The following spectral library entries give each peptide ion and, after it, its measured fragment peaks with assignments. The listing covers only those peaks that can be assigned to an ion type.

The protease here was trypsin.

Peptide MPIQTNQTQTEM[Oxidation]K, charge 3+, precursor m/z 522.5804
Peak: 229.105, Intensity: 58 "b2";
Peak: 230.152, Intensity: 72 "y2-CH4SO";
Peak: 294.149, Intensity: 79 "y2";
Peak: 339.206, Intensity: 100 "PIQ internal";
Peak: 342.185, Intensity: 74 "b3";
Peak: 405.177, Intensity: 66 "y3-H2O";
Peak: 460.244, Intensity: 63 "y4-CH4SO";
Peak: 524.242, Intensity: 40 "y4";
Peak: 553.271, Intensity: 56 "b5-H2O";
Peak: 571.283, Intensity: 58 "b5";
Peak: 588.305, Intensity: 60 "y5-CH4SO";
Peak: 635.260, Intensity: 63 "y5-NH3";
Peak: 652.303, Intensity: 24 "y5";
Peak: 685.340, Intensity: 16 "b6";
Peak: 795.378, Intensity: 16 "b7-H2O";
Peak: 881.394, Intensity: 16 "y7"
Probability: 0.99

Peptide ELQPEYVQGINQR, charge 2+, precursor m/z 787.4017
Peak: 175.118, Intensity: 36 "y1";
Peak: 353.177, Intensity: 55 "b3-H2O";
Peak: 390.162, Intensity: 66 "PEY internal";
Peak: 417.228, Intensity: 39 "y3";
Peak: 587.330, Intensity: 36 "y5";
Peak: 715.385, Intensity: 58 "y6";
Peak: 977.507, Intensity: 88 "y8";
Peak: 1106.549, Intensity: 47 "y9";
Peak: 1186.566, Intensity: 47 "y10-NH3";
Peak: 1203.593, Intensity: 100 "y10"
Probability: 0.99